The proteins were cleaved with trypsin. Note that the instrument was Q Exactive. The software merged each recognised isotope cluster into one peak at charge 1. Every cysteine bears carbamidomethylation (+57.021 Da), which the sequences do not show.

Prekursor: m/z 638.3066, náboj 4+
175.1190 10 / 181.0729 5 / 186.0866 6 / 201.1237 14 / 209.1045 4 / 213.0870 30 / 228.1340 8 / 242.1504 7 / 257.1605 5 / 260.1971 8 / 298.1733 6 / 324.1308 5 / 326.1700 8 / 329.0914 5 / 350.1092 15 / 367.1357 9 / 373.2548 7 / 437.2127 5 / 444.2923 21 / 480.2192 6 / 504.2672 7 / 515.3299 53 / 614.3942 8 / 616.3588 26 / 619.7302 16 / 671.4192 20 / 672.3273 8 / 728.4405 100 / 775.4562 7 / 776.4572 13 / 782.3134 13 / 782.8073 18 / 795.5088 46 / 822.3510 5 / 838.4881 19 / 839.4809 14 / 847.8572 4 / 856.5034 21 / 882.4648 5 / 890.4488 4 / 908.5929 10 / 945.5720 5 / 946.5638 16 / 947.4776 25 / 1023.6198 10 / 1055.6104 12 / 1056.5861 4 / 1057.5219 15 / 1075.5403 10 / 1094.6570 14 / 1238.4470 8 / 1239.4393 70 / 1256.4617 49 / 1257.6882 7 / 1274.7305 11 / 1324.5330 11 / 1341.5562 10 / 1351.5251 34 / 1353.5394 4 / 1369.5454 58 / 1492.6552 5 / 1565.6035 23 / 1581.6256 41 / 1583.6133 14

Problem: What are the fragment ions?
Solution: 175.1190 -> y_1, 373.2548 -> y_3, 444.2923 -> y_4, 515.3299 -> y_5, 614.3942 -> y_6, 671.4192 -> y_7, 728.4405 -> y_8, 856.5034 -> y_9, 1256.4617 -> b_10, 1369.5454 -> b_11, 1581.6256 -> b_13, 847.8572 -> b_14²⁺, 257.1605 -> y_2-NH3, 1238.4470 -> b_10-H2O, 1239.4393 -> b_10-NH3, 619.7302 -> b_10-H2O²⁺, 1351.5251 -> b_11-H2O, 782.3134 -> b_13-H2O²⁺, 782.8073 -> b_13-NH3²⁺, 1341.5562 -> a_11, 186.0866 -> int QG, 213.0870 -> int PD, 228.1340 -> int GVA, 242.1504 -> int IQ, 326.1700 -> int DLP

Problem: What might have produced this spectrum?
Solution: {"QEFTHHMDDDLPDIQGGVAAVVR": 0.99}

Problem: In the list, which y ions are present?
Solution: y1, y3, y4, y5, y6, y7, y8 and y9.

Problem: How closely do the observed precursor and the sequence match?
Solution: Theoretical m/z = 638.3065, thus error = +0.2 ppm.

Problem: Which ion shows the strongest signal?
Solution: You are looking at y_8 at m/z 728.4405, which corresponds to the last 8 residues (GGVAAVVR), charge 1+.